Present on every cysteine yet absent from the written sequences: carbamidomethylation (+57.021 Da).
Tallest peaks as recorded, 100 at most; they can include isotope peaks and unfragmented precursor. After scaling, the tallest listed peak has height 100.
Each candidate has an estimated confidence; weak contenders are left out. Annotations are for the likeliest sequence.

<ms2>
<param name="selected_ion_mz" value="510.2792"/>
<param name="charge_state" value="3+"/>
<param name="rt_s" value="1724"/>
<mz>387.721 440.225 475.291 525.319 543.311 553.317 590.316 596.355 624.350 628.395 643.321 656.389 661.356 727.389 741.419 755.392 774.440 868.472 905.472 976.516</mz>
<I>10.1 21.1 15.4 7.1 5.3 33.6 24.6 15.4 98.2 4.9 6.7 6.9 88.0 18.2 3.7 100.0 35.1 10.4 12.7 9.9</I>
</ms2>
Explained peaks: 475.291 (y4) | 590.316 (y5 +D) | 661.356 (y6 +A) | 774.440 (y7 +I) | 387.721 (y7^2) | 905.472 (y8 +M) | 976.516 (y9 +A) | 440.225 (b4) | 553.317 (b5 +I) | 624.350 (b6 +A) | 755.392 (b7 +M) | 868.472 (b8 +I) | 525.319 (a5) | 596.355 (a6)
Match: DRPAIAMIADAEKK
Confidence: very high, 99%
Runners-up: none found
Modified residues: none
Molecular formula: C65H113N19O21S
Calculated monoisotopic mass: 1527.8079 Da
Mass error: +5.1 ppm
Intensity explained: 91%
Cleavages seen: 7 of 13
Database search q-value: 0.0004
Measured neutral mass: 1527.816 Da

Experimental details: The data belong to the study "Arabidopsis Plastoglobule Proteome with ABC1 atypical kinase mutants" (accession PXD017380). Organism: Arabidopsis thaliana. The sample: strain: Col-0; time: 2.5 weeks growth; medium: soil, 16 hour photoperiod. Cleaved with trypsin. Mass spectrometer: Q Exactive.